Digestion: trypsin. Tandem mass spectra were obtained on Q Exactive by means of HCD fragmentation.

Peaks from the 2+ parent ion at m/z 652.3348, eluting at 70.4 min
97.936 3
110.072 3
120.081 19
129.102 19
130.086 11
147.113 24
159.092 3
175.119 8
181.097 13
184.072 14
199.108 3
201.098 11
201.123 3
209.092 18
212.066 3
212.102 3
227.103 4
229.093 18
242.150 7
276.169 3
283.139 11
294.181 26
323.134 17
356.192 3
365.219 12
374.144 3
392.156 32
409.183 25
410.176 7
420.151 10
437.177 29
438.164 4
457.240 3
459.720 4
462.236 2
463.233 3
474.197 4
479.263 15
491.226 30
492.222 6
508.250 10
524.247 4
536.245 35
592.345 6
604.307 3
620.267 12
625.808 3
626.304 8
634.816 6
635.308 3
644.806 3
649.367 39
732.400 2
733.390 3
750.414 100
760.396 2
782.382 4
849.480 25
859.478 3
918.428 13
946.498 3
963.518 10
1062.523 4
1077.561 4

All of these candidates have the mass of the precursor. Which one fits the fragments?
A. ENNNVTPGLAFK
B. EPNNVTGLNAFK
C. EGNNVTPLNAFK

Candidate B: EPNNVTGLNAFK.

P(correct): 99%
Peaks accounted for: 750.414 = y7, 649.367 = y6, 536.245 = b5-H2O, 437.177 = b4-H2O, 294.181 = y2, 849.480 = y8, 147.113 = y1, 129.102 = y1-H2O, 120.081 = Imm-F, 209.092 = b2-H2O, 229.093 = internal NN, 323.134 = b3-H2O, 479.263 = y4, 365.219 = y3, 130.086 = y1-NH3, 201.098 = internal NN-CO, 963.518 = y9, 592.345 = y5, 227.103 = b2, 438.164 = b4-NH3, 1077.561 = y10, 946.498 = y9-NH3, 356.192 = internal GLNA, 733.390 = y7-NH3, 201.123 = internal VT, 212.102 = internal PN, 276.169 = y2-H2O, 199.108 = a2, 462.236 = y4-NH3, 732.400 = y7-H2O